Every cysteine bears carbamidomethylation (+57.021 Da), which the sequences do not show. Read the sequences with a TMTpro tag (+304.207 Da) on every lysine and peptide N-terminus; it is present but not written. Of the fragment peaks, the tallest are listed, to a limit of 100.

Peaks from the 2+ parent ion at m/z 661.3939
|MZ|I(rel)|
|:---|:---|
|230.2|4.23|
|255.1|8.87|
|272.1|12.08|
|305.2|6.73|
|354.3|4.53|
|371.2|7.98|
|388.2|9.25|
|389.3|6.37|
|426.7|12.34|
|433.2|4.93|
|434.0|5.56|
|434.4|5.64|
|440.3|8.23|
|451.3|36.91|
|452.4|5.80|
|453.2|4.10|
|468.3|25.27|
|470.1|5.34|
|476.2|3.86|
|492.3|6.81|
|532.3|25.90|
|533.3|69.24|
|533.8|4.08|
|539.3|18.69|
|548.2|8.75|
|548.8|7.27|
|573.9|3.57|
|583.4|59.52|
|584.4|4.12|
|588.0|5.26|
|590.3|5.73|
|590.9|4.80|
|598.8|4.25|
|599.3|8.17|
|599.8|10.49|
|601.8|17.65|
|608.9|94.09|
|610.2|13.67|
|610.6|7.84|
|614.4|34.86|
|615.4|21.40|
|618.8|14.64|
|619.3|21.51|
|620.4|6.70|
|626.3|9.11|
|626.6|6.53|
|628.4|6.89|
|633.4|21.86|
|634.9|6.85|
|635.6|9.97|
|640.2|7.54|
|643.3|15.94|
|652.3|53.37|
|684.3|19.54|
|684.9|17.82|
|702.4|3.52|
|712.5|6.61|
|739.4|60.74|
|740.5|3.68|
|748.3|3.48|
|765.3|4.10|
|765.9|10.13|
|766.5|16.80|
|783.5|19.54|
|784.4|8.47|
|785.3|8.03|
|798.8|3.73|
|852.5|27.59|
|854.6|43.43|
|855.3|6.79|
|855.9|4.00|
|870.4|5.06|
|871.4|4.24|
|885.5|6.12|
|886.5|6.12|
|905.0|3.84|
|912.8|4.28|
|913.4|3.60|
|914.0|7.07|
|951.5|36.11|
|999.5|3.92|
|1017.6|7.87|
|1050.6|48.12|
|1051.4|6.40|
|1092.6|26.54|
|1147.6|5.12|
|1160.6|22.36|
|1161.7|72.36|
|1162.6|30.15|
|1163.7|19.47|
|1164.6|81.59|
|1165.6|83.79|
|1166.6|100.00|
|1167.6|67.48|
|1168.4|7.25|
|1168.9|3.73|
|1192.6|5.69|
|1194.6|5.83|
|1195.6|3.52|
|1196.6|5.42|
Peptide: YAAELVVPR
P(correct): 99%
Alternative assignments: none in contention
Modifications: only the fixed ones
Calculated monoisotopic mass: 1320.7726 Da
Precursor error: +0.5 ppm
Share of listed intensity explained: 27%
Bond coverage: 8 of 8
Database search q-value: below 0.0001
Peak annotations: b4 739.4; y5 583.4; prec-H2O++ 652.3; b7 1050.6; y8 854.6; b6 951.5; b5 852.5; b1 468.3; y7 783.5; b2 539.3; y7-NH3 766.5; y2 272.1; y2-NH3 255.1; y7 M+1 784.4; a1 440.3; y3 371.2; y6 712.5; b8 1147.6; y3-NH3 354.3; y5 M+1 584.4; b4 M+1 740.5

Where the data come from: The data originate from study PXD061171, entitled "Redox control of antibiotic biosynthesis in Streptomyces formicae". Taxonomy: Streptomyces formicae. Experimental condition: material: whole-cell biomass; medium: SFM agar; time: 5 days growth. Proteolysis was carried out with trypsin. The fragmentation method was CID, and the measurements were made on Orbitrap Eclipse. MS2 resolution: low (0.5 m/z tolerance).